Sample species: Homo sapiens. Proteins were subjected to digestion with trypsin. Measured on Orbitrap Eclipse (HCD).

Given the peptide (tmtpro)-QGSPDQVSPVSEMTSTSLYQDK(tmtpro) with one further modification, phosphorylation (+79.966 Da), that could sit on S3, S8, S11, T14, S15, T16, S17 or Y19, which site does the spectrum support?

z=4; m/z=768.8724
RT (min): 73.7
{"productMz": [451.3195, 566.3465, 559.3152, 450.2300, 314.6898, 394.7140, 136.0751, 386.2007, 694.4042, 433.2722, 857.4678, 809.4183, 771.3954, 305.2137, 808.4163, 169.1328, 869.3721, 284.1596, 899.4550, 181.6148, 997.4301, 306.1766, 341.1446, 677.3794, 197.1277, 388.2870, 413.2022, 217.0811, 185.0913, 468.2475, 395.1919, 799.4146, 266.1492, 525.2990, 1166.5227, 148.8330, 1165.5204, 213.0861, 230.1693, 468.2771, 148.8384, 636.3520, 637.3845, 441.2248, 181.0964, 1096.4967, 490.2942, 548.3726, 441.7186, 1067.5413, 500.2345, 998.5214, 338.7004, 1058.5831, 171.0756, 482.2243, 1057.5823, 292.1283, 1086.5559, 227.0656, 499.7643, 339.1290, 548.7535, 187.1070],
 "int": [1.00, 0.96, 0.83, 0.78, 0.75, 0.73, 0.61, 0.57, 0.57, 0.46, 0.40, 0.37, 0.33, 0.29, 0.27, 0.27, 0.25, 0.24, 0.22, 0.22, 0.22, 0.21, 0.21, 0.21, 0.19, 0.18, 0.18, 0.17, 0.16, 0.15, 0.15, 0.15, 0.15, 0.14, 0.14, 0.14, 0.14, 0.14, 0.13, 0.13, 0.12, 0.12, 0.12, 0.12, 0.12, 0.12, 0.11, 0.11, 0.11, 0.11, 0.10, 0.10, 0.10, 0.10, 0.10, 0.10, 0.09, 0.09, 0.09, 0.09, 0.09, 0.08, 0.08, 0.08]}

For b5 at 869.3721, b6 at 997.4301 and b7 at 1096.4967, S3 gives a match and placement on S8 gives none. Judged by b5 at 869.3721, b6 at 997.4301 and b7 at 1096.4967, the fit is to S3 and not to S11. The ions b5 at 869.3721, b6 at 997.4301 and b7 at 1096.4967 fit S3 and not T14. Site assignment: S3 ((tmtpro)-QGS(ph)PDQVSPVSEMTSTSLYQDK(tmtpro)).

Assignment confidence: 99%
Fragment matches: 451.3195: y1; 566.3465: y2; 559.3152: b3-98; 136.0751: Y immonium; 694.4042: y3; 433.2722: b1; 857.4678: y4; 771.3954: b5-98; 305.2137: intact tag; 169.1328: int PV-28; 869.3721: b5; 284.1596: int VSP; 899.4550: b6-98; 997.4301: b6; 341.1446: int PDQ; 677.3794: y3-17; 197.1277: int PV; 413.2022: int PVSE; 217.0811: int SE; 185.0913: int SP; 266.1492: int VSP-18; 1166.5227: b8-18 13C; 1165.5204: b8-18; 213.0861: int PD; 1096.4967: b7; 490.2942: b2; 998.5214: b7-98; 338.7004: y3-18^2; 1058.5831: y6 13C; 1057.5823: y6; 292.1283: int YQ; 187.1070: int VS